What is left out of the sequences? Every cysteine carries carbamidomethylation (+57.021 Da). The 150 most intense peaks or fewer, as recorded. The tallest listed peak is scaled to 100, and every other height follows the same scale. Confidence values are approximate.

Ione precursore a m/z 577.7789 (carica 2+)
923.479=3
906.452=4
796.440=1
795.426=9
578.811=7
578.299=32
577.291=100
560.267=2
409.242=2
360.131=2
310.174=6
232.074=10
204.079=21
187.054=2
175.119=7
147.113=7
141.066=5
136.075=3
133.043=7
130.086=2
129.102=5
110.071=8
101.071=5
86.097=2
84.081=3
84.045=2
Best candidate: CAQGTVEVYK (very high, 99%)
Mods: only the fixed ones
Elemental formula: C49H79N13O17S
Monoisotopic mass: 1153.5438 Da
Error: -0.4 ppm
Intensity explained: 35%
From protein: Glycosyl transferase WbpY (wbpY, Q88LX6)
Taxon: Pseudomonas putida
Measured neutral mass: 1153.543 Da
Order not fixed by the main ion series: C1-A2, G4-E7
Peak assignments:
147.113  y1
310.174  y2
409.242  y3
795.426  y7
923.479  y8
232.074  b2
360.131  b3
129.102  y1-H2O
130.086  y1-NH3
906.452  y8-NH3
133.043  a1
204.079  a2
84.045  imm E-H2O
84.081  imm K-NH3
101.071  imm Q
136.075  imm Y

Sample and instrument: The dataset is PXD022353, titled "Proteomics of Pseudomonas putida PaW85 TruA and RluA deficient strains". Sample from Pseudomonas putida KT2440. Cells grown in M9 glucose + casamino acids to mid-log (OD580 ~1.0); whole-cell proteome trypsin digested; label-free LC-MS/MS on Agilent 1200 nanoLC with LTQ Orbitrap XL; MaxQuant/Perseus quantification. Sample conditions: strain: PaW85 (KT2440 isogenic); material: whole cells; genotype: wild type; medium: M9 glucose + casamino acids; time: mid-log phase. Digestion: trypsin. The instrument used was LTQ Orbitrap XL.